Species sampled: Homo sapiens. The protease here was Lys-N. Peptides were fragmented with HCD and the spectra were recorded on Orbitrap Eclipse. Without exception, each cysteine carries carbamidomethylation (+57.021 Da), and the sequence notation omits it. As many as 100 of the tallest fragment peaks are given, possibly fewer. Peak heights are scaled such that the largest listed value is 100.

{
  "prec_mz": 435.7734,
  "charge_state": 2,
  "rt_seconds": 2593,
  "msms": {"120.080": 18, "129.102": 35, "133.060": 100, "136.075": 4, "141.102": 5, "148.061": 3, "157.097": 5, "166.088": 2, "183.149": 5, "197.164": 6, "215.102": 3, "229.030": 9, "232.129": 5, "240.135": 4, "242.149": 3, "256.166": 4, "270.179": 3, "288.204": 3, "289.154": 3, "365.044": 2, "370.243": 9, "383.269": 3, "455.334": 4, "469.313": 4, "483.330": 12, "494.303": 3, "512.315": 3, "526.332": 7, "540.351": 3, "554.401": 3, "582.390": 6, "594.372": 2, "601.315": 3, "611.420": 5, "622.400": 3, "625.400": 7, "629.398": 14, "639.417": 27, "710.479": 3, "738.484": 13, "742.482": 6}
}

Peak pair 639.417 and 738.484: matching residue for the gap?
That is a gap of 99.067, so it matches valine (V) (residue mass 99.068).

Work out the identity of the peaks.
m/z 133.060: y1 +N
m/z 232.129: y2 +V
m/z 289.154: y3 +G
m/z 370.243: b3 +KQL
m/z 483.330: b4 +I
m/z 582.390: b5 +V
m/z 639.417: b6 +G
m/z 738.484: b7 +V
m/z 215.102: y2-NH3
m/z 240.135: b2-NH3
m/z 455.334: a4
m/z 554.401: a5
m/z 611.420: a6
m/z 129.102: int. VG-CO
m/z 157.097: int. VG
m/z 242.149: int. QL
m/z 256.166: int. VGV
m/z 270.179: int. IVG

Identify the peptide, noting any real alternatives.
KQLIVGVN (99%)

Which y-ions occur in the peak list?
y1, y2 and y3.

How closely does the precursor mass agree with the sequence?
The m/z should be 435.7740 in theory, so the error is -1.4 ppm.